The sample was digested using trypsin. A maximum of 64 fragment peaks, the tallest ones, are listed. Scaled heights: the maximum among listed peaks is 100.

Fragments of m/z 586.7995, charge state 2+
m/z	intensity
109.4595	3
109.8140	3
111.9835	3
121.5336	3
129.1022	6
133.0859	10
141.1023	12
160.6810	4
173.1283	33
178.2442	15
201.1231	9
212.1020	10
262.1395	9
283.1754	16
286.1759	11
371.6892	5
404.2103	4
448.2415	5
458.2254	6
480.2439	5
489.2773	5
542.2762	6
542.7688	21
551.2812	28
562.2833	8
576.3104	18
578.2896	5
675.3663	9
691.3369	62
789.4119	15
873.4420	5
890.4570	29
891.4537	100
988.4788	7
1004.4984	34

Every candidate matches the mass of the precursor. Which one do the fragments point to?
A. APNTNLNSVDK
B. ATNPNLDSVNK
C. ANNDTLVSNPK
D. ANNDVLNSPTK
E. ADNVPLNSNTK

The answer is APNTNLNSVDK, option A. b and y ions that find a matching peak: 8 for A, 4 for B, 1 for C, 1 for D and 1 for E.

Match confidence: 0.99
Marked peaks: y2 = 262.14, y4 = 448.24, y5 = 562.28, y6 = 675.37, y7 = 789.41, y8 = 890.46, y9 = 1004.50, y10++ = 551.28, y1-H2O = 129.10, y10-H2O++ = 542.28, y10-NH3++ = 542.77, a2 = 141.10, precursor-NH3++ = 578.29